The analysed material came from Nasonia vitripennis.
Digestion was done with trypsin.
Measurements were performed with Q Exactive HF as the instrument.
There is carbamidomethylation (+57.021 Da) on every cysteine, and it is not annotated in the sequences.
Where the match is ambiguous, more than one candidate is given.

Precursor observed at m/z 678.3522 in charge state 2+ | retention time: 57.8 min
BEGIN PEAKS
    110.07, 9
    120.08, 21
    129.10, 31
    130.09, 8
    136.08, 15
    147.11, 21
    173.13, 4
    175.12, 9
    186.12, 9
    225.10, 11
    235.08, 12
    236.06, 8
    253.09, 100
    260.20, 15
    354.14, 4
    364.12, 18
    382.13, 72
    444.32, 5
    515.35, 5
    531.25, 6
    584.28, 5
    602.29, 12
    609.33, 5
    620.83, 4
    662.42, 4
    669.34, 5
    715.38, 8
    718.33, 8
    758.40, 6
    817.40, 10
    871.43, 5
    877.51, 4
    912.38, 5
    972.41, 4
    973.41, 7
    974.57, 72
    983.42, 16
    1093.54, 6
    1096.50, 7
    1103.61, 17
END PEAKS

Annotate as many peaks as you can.
y1 +K 147.11
y2 +L 260.20
y4 +AI 444.32
y5 +A 515.35
y6 +F 662.42
y8 +NT 877.51
y9 +P 974.57
y10 +E 1103.61
y11 2+ +H 620.83
b2 +DH 253.09
b3 +E 382.13
b8 912.38
b9 +A 983.42
b10 +I 1096.50
y1-H2O 129.10
y1-NH3 130.09
b2-H2O 235.08
b3-H2O 364.12
a2 225.10
a3 354.14
precursor-H2O 2+ 669.34
int. PNTFA 531.25
int. PNTFAA 602.29
H immonium 110.07
F immonium 120.08

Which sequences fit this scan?
DHEPNTFAAILK (confidence 0.99)

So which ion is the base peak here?
The identity of the m/z 253.09 peak is b2: the first 2 residues (DH), charge 1+.